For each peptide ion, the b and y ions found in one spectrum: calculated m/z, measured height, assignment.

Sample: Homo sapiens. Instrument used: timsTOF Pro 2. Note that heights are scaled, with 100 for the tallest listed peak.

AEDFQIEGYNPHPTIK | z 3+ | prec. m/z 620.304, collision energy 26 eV
<pre>
pk 316.114 58 <b3>
pk 458.297 74 <y4>
pk 463.182 53 <b4>
pk 578.293 74 <y10++>
pk 591.241 34 <b5>
pk 634.835 89 <y11++>
pk 692.409 64 <y6>
pk 698.865 76 <y12++>
pk 701.307 91 <b12++>
pk 704.325 52 <b6>
pk 772.399 85 <y13++>
pk 829.912 70 <y14++>
pk 890.389 100 <b8>
pk 969.515 62 <y8>
pk 1026.537 54 <y9>
pk 1155.579 30 <y10>
pk 1268.663 6 <y11>
</pre>

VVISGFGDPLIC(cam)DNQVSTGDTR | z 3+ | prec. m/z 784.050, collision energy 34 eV
<pre>
pk 276.167 37 <y2>
pk 456.282 38 <b5>
pk 549.263 47 <y5>
pk 603.350 40 <b6>
pk 636.295 100 <y6>
pk 660.372 76 <b7>
pk 735.363 27 <y7>
pk 775.398 53 <b8>
pk 788.375 28 <y14++>
pk 863.422 26 <y8>
pk 872.451 33 <b9>
pk 874.399 58 <y16++>
pk 985.535 32 <b10>
pk 1092.492 42 <y10>
pk 1098.619 29 <b11>
pk 1252.522 15 <y11>
pk 1365.606 35 <y12>
</pre>

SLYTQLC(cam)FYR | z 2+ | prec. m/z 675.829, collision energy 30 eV
<pre>
pk 364.187 48 <b3>
pk 465.234 59 <b4>
pk 485.251 79 <y3>
pk 645.281 100 <y4>
pk 758.365 39 <y5>
pk 886.424 45 <y6>
pk 987.472 60 <y7>
pk 1150.535 47 <y8>
</pre>

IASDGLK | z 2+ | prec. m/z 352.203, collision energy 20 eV
<pre>
pk 317.218 21 <y3>
pk 432.245 16 <y4>
pk 444.209 12 <b5>
pk 519.277 51 <y5>
pk 590.314 100 <y6>
</pre>

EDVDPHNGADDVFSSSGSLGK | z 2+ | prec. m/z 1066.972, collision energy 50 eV
<pre>
pk 404.250 100 <y4>
pk 635.336 92 <y7>
pk 869.436 77 <y9>
pk 935.385 95 <b9>
pk 1050.412 65 <b10>
pk 1440.660 69 <y15>
</pre>

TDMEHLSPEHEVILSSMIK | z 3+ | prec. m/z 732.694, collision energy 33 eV
<pre>
pk 260.197 54 <y2>
pk 477.165 23 <b4>
pk 478.269 5 <y4>
pk 565.301 59 <y5>
pk 578.823 27 <y10++>
pk 589.251 51 <b10++>
pk 614.224 41 <b5>
pk 653.772 100 <b11++>
pk 678.385 40 <y6>
pk 691.871 30 <y12++>
pk 703.306 50 <b12++>
pk 727.308 40 <b6>
pk 735.387 48 <y13++>
pk 759.848 45 <b13++>
pk 791.470 38 <y7>
pk 814.340 55 <b7>
pk 816.390 18 <b14++>
pk 859.906 36 <b15++>
pk 860.459 55 <y15++>
pk 890.538 54 <y8>
pk 903.422 20 <b16++>
pk 924.980 22 <y16++>
pk 1019.581 24 <y9>
pk 1040.435 27 <b9>
</pre>